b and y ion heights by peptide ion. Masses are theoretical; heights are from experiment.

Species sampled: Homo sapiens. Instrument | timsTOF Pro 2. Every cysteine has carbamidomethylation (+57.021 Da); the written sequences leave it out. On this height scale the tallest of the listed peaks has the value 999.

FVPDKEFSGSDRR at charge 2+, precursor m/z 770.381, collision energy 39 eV
331.220|999 <y2>;
590.300|738 <y5>;
824.401|868 <y7>;
863.430|844 <b7>;
1007.483|761 <b9>;
1209.542|166 <b11>;
1293.618|511 <y11>

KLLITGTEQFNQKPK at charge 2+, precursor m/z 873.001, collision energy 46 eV
244.166|879 <y2>;
355.270|421 <b3>;
372.261|662 <y3>;
468.354|782 <b4>;
569.402|999 <b5>;
614.362|638 <y5>;
626.424|470 <b6>;
727.471|614 <b7>;
856.514|409 <b8>;
889.489|662 <y7>;
1119.579|795 <y9>;
1176.601|806 <y10>;
1245.684|481 <b11>;
1277.648|710 <y11>;
1373.742|277 <b12>;
1390.733|108 <y12>;
1501.837|614 <b13>;
1503.817|313 <y13>;
1616.901|120 <y14>

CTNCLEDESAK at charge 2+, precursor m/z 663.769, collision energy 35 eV
262.086|860 <b2>;
376.129|999 <b3>;
434.225|416 <y4>;
536.159|444 <b4>;
549.251|500 <y5>;
649.243|83 <b5>;
678.294|629 <y6>;
791.378|537 <y7>;
951.409|684 <y8>;
1065.452|83 <y9>;
1166.499|351 <y10>

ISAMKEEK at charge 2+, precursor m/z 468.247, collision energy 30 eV
533.293|392 <y4>;
660.339|535 <b6>;
664.333|773 <y5>;
735.371|999 <y6>;
789.381|547 <b7>;
822.403|939 <y7>